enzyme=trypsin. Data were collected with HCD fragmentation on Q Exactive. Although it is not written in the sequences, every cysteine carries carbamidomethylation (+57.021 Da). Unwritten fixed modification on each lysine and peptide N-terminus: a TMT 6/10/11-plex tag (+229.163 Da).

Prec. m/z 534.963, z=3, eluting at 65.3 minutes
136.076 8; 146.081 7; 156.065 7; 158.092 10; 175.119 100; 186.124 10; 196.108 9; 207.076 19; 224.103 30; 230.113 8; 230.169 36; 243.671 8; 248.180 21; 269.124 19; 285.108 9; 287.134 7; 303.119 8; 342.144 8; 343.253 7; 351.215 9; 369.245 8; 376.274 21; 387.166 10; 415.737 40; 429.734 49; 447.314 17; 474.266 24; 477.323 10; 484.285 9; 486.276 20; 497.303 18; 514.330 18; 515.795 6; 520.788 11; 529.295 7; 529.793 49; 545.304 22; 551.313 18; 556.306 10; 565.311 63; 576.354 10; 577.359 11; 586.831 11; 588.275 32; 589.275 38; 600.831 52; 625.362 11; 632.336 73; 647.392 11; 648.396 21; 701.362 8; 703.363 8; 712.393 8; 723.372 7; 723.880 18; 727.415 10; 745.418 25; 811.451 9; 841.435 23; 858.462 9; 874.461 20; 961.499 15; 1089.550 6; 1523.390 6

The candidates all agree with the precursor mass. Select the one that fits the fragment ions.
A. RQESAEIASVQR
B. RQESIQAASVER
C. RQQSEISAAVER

The answer is C. Ion matches (b and y): 3 for A, 6 for B and 15 for C.

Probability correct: 0.99
Matched peaks:
* 175.119 = y1
* 474.266 = y4
* 545.304 = y5
* 632.336 = y6
* 745.418 = y7
* 874.461 = y8
* 961.499 = y9
* 1089.550 = y10
* 514.330 = b2
* 858.462 = b5
* 429.734 = b5^2+
* 486.276 = b6^2+
* 529.793 = b7^2+
* 565.311 = b8^2+
* 600.831 = b9^2+
* 158.092 = y1-NH3
* 287.134 = y2-NH3
* 727.415 = y7-H2O
* 497.303 = b2-NH3
* 625.362 = b3-NH3
* 712.393 = b4-NH3
* 841.435 = b5-NH3
* 520.788 = b7-H2O^2+
* 556.306 = b8-H2O^2+
* 230.113 = internal SAA
* 230.169 = whole tag